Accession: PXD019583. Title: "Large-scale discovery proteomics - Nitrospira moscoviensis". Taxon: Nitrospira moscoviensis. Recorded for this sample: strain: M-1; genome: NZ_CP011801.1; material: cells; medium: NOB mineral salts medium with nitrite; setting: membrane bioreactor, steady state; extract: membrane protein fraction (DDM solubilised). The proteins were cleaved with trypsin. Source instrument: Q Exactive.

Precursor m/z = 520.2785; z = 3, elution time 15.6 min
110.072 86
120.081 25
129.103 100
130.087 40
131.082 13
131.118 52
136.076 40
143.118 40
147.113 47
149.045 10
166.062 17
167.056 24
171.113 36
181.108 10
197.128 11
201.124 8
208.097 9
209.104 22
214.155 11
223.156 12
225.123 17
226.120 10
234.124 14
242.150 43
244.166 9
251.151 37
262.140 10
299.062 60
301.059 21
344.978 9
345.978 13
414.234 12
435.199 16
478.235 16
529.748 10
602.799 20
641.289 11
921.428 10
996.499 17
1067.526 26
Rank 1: LQLHAMARVYNDK, confident, 99%
Chemical formula: C68H111N21O19S
Monoisotopic mass: 1557.8086 Da
Precursor error: +3.3 ppm
Intensity explained: 46%
Backbone bonds with an ion: 6 of 12
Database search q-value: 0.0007
Protein match: Peptidase C14 caspase domain-containing protein (NITMOv2_3684, A0A0K2GGK9)
Location: 136-148
Residues the ladder does not order: L1-Q2, M6-N11
Assigned peaks: immonium H 110.07, y1-H2O+ 129.10, y1-NH3+ 130.09, immonium Y 136.08, y1+ 147.11, a2+ 214.16, b2-NH3+ 225.12, b2+ 242.15, y2+ 262.14, y10++ 602.80, y8+ 996.50, y9+ 1067.53